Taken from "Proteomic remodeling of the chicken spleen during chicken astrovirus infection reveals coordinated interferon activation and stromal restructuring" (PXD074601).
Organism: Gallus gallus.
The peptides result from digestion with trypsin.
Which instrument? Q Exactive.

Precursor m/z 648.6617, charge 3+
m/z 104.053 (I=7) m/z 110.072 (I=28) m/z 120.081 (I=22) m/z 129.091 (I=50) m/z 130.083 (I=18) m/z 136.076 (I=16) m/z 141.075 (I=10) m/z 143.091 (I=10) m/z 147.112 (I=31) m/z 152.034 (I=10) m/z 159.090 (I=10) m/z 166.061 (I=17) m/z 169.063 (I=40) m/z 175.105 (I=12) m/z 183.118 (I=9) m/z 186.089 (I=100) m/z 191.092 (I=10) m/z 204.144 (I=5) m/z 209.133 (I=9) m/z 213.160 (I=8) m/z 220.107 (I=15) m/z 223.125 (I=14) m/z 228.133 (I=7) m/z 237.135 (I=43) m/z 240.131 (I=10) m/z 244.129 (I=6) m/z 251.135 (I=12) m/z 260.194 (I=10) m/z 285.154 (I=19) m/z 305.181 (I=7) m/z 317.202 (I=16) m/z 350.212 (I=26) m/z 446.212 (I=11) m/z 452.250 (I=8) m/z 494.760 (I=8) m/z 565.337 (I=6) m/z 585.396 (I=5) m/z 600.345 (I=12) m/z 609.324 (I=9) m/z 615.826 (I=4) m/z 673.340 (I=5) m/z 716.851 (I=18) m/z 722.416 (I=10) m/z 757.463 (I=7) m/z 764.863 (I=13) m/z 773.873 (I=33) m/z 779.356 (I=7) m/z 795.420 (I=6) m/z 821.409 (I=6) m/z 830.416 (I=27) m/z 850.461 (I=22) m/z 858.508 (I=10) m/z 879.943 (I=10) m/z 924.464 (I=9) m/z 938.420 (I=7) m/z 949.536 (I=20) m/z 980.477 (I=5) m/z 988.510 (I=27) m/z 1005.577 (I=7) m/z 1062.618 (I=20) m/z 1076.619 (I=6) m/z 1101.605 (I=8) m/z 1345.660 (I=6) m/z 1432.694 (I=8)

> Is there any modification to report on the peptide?
No, nothing to report.

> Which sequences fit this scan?
GQVLNSDELHELYEGLK
How sure: 99%

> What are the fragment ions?
110.072 [immonium H]; 136.076 [immonium Y]; 147.112 [y1]; 169.063 [b2-NH3]; 186.089 [b2]; 213.160 [internal-VL]; 228.133 [internal-QV]; 260.194 [y2]; 285.154 [b3]; 494.760 [y8++]; 609.324 [y5]; 615.826 [y10++]; 673.340 [y11++]; 716.851 [y12++]; 722.416 [y6]; 764.863 [y13-H2O++]; 773.873 [y13++]; 821.409 [y14-H2O++]; 830.416 [y14++]; 879.943 [y15++]; 988.510 [y8]; 1101.605 [y9]; 1345.660 [y11]; 1432.694 [y12]

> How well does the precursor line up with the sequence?
The expected m/z is 648.6618, making the error -0.2 ppm.

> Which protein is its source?
Pyridoxal kinase (PDXK, A0A8V0YBU4), residues 56 to 72.

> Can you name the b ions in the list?
b2 and b3.

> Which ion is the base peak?
m/z 186.089 = b2; the first 2 residues (GQ), charge 1+.